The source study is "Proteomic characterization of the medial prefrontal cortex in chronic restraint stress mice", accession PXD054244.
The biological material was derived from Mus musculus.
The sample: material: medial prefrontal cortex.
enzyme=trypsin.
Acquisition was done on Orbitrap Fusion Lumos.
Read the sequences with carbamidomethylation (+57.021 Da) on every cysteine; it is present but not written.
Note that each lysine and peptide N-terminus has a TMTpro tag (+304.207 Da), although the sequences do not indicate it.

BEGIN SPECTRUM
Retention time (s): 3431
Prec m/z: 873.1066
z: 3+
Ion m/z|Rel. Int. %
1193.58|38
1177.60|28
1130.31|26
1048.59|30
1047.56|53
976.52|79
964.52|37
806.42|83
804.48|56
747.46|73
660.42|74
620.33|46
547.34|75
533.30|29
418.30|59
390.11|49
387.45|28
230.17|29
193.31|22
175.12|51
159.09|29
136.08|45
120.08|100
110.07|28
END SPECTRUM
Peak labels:
mz,ion
120.08,imm F
159.09,imm W
175.12,y1
390.11,internal-CND
418.30,b1
533.30,y5
547.34,b2
620.33,y6
660.42,b3
747.46,b4
804.48,b5
806.42,y7
964.52,b6
976.52,y9
1047.56,y10
1193.58,b8
Peptide: LELSGCNDFTEAGLWSSLSAR, 0.99
Modified residues: only the fixed ones
Elemental formula: C107[13C]7H178N28[15N]2O38S
Calculated mass: 2616.2815 Da
Error: +6.3 ppm
Bond coverage: 13 of 20
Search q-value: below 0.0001
From protein: F-box/LRR-repeat protein 16 (Fbxl16, A2RT62)
Position in protein: 223-243
Species: Mus musculus
Measured neutral mass: 2616.298 Da
Order not fixed by the main ion series: N7-D8, F9-E11, G13-L14, S17-A20